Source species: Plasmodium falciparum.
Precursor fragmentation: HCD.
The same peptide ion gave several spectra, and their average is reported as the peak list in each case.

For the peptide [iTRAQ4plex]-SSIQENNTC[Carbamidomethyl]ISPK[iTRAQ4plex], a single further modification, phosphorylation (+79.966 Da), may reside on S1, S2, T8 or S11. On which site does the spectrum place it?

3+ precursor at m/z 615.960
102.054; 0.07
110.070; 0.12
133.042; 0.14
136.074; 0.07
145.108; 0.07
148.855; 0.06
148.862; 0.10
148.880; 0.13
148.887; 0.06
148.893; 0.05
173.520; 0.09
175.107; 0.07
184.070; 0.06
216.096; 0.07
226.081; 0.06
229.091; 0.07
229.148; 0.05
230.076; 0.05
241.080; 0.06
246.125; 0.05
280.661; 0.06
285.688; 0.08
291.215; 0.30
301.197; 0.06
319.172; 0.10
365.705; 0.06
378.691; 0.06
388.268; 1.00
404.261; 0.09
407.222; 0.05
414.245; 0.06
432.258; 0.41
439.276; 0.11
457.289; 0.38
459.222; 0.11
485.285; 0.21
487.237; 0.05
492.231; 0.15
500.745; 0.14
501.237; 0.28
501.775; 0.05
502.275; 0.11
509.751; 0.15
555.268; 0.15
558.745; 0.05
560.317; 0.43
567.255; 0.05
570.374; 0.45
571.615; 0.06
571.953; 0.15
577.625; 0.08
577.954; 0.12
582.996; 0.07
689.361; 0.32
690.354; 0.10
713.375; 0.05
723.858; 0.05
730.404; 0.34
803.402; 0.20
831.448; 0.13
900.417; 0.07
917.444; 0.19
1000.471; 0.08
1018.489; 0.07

The site is S11, that is, [iTRAQ4plex]-SSIQENNTC[Carbamidomethyl]IS[Phospho]PK[iTRAQ4plex]. The evidence from y3 at 555.268 and b8 at 1018.489 fits S11 and not T8. It is S11, and not S2, that fits b3 at 432.258, b4 at 560.317 and b5 at 689.361. The evidence from b3 at 432.258, b4 at 560.317 and b5 at 689.361 fits S11 and not S1.

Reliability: confident
Ions assigned: {"102.05": "immonium E", "133.04": "immonium C(cam)", "145.11": "cleaved tag", "216.10": "internal NT", "229.09": "internal NN", "229.15": "y3-H3PO4^2", "285.69": "y4-H3PO4^2", "291.22": "y1", "319.17": "b2", "365.71": "y5-H3PO4^2", "388.27": "y2", "404.26": "a3", "414.25": "b3-H2O", "432.26": "b3", "457.29": "y3-H3PO4", "555.27": "y3", "560.32": "b4", "570.37": "y4-H3PO4", "689.36": "b5", "690.35": "b5 iso1", "730.40": "y5-H3PO4", "803.40": "b6", "831.45": "y6-H3PO4", "900.42": "b7-NH3", "917.44": "b7", "1018.49": "b8"}